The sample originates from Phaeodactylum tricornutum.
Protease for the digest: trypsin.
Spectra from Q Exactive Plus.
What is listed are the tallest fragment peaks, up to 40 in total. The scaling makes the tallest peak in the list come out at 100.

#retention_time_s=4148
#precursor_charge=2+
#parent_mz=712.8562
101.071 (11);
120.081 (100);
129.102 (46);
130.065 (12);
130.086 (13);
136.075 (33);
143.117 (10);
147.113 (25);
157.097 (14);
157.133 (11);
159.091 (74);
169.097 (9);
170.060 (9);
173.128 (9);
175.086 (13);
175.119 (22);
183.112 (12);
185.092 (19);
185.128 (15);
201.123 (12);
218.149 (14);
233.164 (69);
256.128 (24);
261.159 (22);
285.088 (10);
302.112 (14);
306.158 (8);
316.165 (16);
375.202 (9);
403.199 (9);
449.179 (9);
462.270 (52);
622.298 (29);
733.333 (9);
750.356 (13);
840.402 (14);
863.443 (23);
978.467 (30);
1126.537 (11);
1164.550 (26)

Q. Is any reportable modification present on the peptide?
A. Yes, it is modified: carbamidomethylation on C7.

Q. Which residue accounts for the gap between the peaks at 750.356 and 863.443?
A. The gap comes to 113.087. The residue that fits is leucine or isoleucine (L/I), residue mass 113.084.

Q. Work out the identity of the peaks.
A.
* 147.11 = y1
* 218.15 = y2
* 462.27 = y4
* 622.30 = y5
* 750.36 = y6
* 863.44 = y7
* 978.47 = y8
* 1164.55 = y9
* 261.16 = b2
* 129.10 = y1-H2O
* 130.09 = y1-NH3
* 201.12 = y2-NH3
* 733.33 = y6-NH3
* 233.16 = a2
* 302.11 = internal WD
* 316.17 = internal PFA
* 449.18 = internal FWD
* 101.07 = imm Q
* 120.08 = imm F
* 159.09 = imm W

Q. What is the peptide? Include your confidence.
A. IFWDLQC[+57.0215]PFAK
ID confidence: confident, 99%
Next best: none

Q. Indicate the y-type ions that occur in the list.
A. y1, y2, y4, y5, y6, y7, y8 and y9.

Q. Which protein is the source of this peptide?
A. DSBA-like thioredoxin domain-containing protein (PTTT1_LOCUS28560, A0A8J9S989), residues 8 to 18.